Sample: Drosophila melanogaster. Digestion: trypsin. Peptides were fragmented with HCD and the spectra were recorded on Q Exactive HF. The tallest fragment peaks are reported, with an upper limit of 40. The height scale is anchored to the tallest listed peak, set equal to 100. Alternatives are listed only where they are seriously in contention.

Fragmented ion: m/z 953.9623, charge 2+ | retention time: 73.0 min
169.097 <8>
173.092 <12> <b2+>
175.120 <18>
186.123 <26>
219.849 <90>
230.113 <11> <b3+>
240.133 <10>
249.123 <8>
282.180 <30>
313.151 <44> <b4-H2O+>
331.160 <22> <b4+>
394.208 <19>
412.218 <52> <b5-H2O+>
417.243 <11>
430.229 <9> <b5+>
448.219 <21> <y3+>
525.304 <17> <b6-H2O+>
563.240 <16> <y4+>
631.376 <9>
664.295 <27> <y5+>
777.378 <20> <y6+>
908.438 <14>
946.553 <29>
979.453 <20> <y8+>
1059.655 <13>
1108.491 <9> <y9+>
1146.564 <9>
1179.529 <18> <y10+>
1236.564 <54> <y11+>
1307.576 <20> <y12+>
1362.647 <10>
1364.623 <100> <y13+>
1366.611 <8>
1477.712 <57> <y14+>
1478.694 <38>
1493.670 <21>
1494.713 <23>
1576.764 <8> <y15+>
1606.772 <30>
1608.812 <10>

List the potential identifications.
TAGTVIGAGAEAMLTDWDK
Match probability: 99%

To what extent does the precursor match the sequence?
Theory gives m/z 953.9644; the error is then -2.2 ppm.

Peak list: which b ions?
b2, b3, b4 and b5.

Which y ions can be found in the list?
y3, y4, y5, y6, y8, y9, y10, y11, y12, y13, y14 and y15.

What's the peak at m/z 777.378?
m/z: 777.378 | Ion: y6+ | Description: the last 6 residues (LTDWDK), charge 1+